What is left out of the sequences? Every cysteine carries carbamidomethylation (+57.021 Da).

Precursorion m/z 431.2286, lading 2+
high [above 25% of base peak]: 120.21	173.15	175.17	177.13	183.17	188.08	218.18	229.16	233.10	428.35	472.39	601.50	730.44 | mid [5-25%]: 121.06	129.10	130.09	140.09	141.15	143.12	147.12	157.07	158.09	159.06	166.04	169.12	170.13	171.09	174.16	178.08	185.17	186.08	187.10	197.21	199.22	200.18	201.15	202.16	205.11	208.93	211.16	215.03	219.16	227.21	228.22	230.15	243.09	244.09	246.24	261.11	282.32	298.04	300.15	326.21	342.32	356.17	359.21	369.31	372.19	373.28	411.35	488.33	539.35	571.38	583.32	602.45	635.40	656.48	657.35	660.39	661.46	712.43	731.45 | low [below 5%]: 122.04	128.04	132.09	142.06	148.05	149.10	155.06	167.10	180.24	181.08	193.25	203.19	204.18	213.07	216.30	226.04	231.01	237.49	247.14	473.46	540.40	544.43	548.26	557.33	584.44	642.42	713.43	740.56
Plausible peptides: {"MEELLAR": "secure"}
Mods: none
Monoisotopic mass: 860.4426 Da
Intensity explained: 32%
Protein's organism: Mycolicibacterium smegmatis
Stretches of unproven order: none
Explained peaks:
mz,ion
158.09,y1-NH3+
175.17,y1+
229.16,y2-NH3+
233.10,a2+
243.09,b2-H2O+
246.24,y2+
261.11,b2+
359.21,y3+
372.19,b3-H2O+
472.39,y4+
473.46,y4+ 13C
601.50,y5+
602.45,y5+ 13C
712.43,y6-H2O+
730.44,y6+
731.45,y6+ 13C

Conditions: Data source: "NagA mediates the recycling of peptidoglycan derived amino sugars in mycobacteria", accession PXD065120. The specimen is from Mycolicibacterium smegmatis. Sample conditions: material: whole cells; medium: Middlebrook 7H9; time: mid-exponential phase (OD600 0.8); genotype: wild type. Digestion enzyme: trypsin. The instrument in this experiment was Orbitrap Fusion. MS2 resolution: low (0.5 m/z tolerance).